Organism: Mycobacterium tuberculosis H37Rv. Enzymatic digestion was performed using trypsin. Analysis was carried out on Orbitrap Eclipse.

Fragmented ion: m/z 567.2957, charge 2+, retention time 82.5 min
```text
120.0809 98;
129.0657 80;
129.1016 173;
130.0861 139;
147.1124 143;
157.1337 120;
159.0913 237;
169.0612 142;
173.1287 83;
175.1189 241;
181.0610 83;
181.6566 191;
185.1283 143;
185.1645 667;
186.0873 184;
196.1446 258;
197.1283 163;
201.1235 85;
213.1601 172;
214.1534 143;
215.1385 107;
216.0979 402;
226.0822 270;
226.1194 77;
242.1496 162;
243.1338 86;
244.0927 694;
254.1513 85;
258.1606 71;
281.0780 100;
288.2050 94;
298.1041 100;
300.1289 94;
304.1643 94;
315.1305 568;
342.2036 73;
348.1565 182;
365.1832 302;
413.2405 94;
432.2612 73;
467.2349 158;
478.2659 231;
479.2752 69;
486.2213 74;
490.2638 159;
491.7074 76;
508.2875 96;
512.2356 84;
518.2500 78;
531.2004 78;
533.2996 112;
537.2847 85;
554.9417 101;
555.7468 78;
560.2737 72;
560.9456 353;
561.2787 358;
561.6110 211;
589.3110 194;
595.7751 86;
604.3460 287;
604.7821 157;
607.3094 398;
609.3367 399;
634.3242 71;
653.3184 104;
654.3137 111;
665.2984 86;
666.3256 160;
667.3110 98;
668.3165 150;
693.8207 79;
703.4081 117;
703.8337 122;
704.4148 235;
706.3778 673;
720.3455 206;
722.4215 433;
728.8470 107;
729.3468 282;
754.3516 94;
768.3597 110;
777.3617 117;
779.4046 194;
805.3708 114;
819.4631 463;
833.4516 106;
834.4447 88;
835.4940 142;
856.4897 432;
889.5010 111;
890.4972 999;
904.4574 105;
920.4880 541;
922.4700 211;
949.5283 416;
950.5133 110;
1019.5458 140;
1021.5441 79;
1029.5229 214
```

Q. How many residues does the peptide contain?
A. 9 residues long.

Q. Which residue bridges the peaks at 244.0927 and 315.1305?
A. The two peaks differ by 71.0378; this matches alanine (A), residue mass 71.0371.

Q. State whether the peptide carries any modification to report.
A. The answer is yes: dioxidation on W8.

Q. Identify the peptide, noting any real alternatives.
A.
  NEALVEIW(diox)K	fairly high

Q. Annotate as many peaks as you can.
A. 147.1124 [y1] | 365.1832 [y2] | 478.2659 [y3] | 607.3094 [y4] | 706.3778 [y5] | 819.4631 [y6] | 890.4972 [y7] | 1019.5458 [y8] | 244.0927 [b2] | 315.1305 [b3] | 129.1016 [y1-18] | 130.0861 [y1-17] | 348.1565 [y2-17] | 226.0822 [b2-18] | 298.1041 [b3-17] | 216.0979 [a2] | 342.2036 [internal LVE] | 413.2405 [internal EALV] | 560.2737 [internal VEIW(diox)] | 159.0913 [Imm-W]

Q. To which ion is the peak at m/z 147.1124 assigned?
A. The signal at m/z 147.1124 corresponds to y1, namely the last residue (K), charge 1+.

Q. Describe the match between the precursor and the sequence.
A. From the calculated m/z, 567.2955, an error of +0.4 ppm follows.

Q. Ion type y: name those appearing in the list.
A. y1, y2, y3, y4, y5, y6, y7 and y8.

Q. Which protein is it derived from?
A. DNA-directed RNA polymerase subunit beta' (rpoC, P9WGY7), residues 771 to 779.